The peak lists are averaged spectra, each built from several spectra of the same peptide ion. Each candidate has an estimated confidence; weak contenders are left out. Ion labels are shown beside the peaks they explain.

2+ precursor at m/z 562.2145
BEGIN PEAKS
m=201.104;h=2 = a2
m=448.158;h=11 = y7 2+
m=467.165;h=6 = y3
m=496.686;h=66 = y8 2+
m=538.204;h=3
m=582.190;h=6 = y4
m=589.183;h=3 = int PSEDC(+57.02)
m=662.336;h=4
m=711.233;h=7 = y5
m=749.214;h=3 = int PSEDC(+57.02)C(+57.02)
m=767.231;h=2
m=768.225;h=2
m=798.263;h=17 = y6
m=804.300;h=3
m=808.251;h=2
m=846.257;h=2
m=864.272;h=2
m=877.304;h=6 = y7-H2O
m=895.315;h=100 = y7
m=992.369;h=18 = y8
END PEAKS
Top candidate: MPPSEDC(+57.02)C(+57.02)K
Probability correct: 99%
Alternatives: none
Molecular formula: C43H70N12O17S3
Calculated monoisotopic mass: 1122.4144 Da
Explained intensity: 93%
Bonds covered: 6 of 8
Order not fixed by the main ion series: C7-K9

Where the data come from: Sample organism: Zea mays. Peptides were fragmented with CID.